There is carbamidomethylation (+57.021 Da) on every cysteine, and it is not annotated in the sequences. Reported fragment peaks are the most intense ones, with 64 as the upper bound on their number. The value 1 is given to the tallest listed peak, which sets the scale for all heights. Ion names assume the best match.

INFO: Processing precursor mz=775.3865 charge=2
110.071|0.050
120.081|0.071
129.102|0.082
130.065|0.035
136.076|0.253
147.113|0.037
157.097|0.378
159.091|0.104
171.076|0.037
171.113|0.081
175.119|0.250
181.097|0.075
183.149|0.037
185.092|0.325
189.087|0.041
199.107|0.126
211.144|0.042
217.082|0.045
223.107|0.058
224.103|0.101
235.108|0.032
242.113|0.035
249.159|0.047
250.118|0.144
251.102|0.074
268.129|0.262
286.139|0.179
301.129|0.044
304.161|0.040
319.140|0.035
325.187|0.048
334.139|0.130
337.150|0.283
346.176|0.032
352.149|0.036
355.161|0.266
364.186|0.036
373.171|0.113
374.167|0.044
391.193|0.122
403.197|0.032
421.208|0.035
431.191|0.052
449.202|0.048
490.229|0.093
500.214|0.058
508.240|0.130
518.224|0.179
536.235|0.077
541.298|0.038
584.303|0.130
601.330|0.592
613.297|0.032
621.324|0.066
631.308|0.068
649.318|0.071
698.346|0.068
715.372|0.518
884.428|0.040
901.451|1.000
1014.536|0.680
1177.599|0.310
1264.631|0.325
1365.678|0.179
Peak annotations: 175.119 -> y1 +R; 304.161 -> y2 +E; 391.193 -> y3 +S; 601.330 -> y5 +PL; 715.372 -> y6 +N; 901.451 -> y7 +W; 1014.536 -> y8 +L; 1177.599 -> y9 +Y; 1264.631 -> y10 +S; 1365.678 -> y11 +T; 185.092 -> b2 +SP; 286.139 -> b3 +T; 373.171 -> b4 +S; 536.235 -> b5 +Y; 649.318 -> b6 +L; 374.167 -> y3-NH3; 584.303 -> y5-NH3; 698.346 -> y6-NH3; 884.428 -> y7-NH3; 268.129 -> b3-H2O; 355.161 -> b4-H2O; 518.224 -> b5-H2O; 631.308 -> b6-H2O; 157.097 -> a2; 508.240 -> a5; 621.324 -> a6; 171.076 -> internal TS-H2O; 171.113 -> internal PT-CO; 181.097 -> internal PT-H2O; 183.149 -> internal PL-CO; 189.087 -> internal TS; 199.107 -> internal PT; 211.144 -> internal PL; 217.082 -> internal SE; 223.107 -> internal SY-CO; 251.102 -> internal SY; 301.129 -> internal WN; 325.187 -> internal NPL; 334.139 -> internal TSY-H2O; 346.176 -> internal SYL-H2O; 352.149 -> internal TSY; 364.186 -> internal SYL; 449.202 -> internal PTSY; 136.076 -> Imm-Y; 159.091 -> Imm-W
Possible identities: {"SPTSYLWNPLSER": "confident, 99%"}
Modified residues: none
Monoisotopic mass: 1548.7573 Da
Mass error: +0.8 ppm
Bonds covered: 10 of 12
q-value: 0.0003
Observed mass: 1548.758 Da
Residues the ladder does not order: S1-P2, P9-L10

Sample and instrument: Proteolytic enzyme: trypsin. Mass spectrometer: Q Exactive. Fragmentation method: HCD.